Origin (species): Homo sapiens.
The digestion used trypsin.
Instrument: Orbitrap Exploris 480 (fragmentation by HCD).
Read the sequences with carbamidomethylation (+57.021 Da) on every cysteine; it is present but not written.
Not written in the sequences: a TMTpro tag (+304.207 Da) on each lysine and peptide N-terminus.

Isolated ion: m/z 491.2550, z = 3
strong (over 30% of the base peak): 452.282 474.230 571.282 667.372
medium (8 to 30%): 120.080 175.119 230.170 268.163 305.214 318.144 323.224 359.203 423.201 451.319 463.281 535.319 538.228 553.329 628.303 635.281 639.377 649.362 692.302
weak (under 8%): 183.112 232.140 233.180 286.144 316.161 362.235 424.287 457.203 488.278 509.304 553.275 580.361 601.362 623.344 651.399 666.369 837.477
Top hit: FTNIGPDTM(ox)R
ID confidence: 99%
PTMs: oxidation on M9
Cleavages seen: 8 of 9
Protein: Fibronectin (FN1, P02751)
Residues whose order the peaks leave open: T8-M9
What each peak is:
- b3+, 667.372
- y5-CH4SO+, 571.282
- y4-CH4SO+, 474.230
- b1+, 452.282
- y3-CH4SO+, 359.203
- y6-CH4SO+, 628.303
- tag ion, 305.214
- b2+, 553.329
- y4+, 538.228
- y5++, 318.144
- a3+, 639.377
- y5+, 635.281
- b2-H2O+, 535.319
- y3+, 423.201
- y6+, 692.302
- y1+, 175.119
- Imm-F, 120.080
- b3-H2O+, 649.362
- IGP internal, 268.163
- y5-CH4SO++, 286.144
- a1+, 424.287
- b5+, 837.477